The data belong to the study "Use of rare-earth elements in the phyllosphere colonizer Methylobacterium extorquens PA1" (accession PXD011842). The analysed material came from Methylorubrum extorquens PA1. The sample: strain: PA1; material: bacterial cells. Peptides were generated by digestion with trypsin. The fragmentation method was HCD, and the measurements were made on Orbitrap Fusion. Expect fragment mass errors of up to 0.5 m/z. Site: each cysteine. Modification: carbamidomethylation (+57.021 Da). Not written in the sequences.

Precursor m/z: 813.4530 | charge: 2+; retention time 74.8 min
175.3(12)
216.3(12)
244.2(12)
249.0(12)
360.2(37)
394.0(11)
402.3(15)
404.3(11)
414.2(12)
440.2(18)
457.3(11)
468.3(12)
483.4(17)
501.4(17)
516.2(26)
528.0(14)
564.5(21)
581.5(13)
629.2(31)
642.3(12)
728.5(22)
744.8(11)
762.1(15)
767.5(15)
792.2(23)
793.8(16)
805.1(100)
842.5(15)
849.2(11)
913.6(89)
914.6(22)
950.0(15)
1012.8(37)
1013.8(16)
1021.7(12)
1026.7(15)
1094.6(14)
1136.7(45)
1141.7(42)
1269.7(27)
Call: AGDIGSIVGQVQVLNR
Confidence: 99%
PTMs: none; Chemical formula: C69H120N22O23; Calculated mass: 1624.8897 Da; Mass error: +1.1 ppm; Intensity explained: 34%; Backbone bonds with an ion: 9 of 15; Order not fixed by the main ion series: A1-D3, S6-I7, G9-Q10, V11-Q12, L14-N15
Fragment matches: y1+ (175.3), a3+ (216.3), b3+ (244.2), y3+ (402.3), b5+ (414.2), y8++ (457.3), y4+ (501.4), y6+ (728.5), y8+ (913.6), y8+ isotope (914.6), y9+ (1012.8), y9+ isotope (1013.8), y12+ (1269.7)